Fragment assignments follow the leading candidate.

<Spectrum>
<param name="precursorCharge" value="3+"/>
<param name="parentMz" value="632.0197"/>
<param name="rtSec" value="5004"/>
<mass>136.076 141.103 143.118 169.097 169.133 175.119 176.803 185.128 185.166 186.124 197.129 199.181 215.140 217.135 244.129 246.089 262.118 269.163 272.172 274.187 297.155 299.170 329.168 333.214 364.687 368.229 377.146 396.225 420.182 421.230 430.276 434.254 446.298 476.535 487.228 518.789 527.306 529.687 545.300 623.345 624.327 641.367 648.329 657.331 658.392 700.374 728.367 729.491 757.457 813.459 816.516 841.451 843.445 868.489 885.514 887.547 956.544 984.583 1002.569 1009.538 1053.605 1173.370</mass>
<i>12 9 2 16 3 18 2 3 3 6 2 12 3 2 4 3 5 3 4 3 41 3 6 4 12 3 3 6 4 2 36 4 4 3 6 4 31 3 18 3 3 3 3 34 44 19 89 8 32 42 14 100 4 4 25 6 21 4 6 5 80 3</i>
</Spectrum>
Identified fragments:
int. PA-CO 141.103
int. PA 169.097
y1 175.119
int. AL 185.128
y2 274.187
int. PAQ 297.155
int. AQV 299.170
b7^2+ 329.168
b8^2+ 364.687
int. PAQV 396.225
b9^2+ 421.230
y4 430.276
y8-H2O^2+ 434.254
b5 487.228
y10-NH3^2+ 518.789
y10^2+ 527.306
y5 545.300
y6-NH3 641.367
b7 657.331
y6 658.392
a8 700.374
b8 728.367
y7 757.457
a9 813.459
b9 841.451
y8-NH3 868.489
y8 885.514
y9 956.544
b11 1009.538
y10 1053.605
Peptide: RGDSALGALPAQVLDGVVR (near certain)
Mods: none | Calculated monoisotopic mass: 1893.0432 Da | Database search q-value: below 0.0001 | Taxon: Paracoccus denitrificans | Measured neutral mass: 1893.037 Da | Order not shown by the fragments: R1-A5, L6-G7, G16-V17

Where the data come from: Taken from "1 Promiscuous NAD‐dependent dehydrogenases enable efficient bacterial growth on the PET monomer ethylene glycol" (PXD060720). Taxon: Paracoccus denitrificans SD1. Sample details: material: cells. Digest: trypsin. Instrument and fragmentation method: Orbitrap Exploris 480, HCD.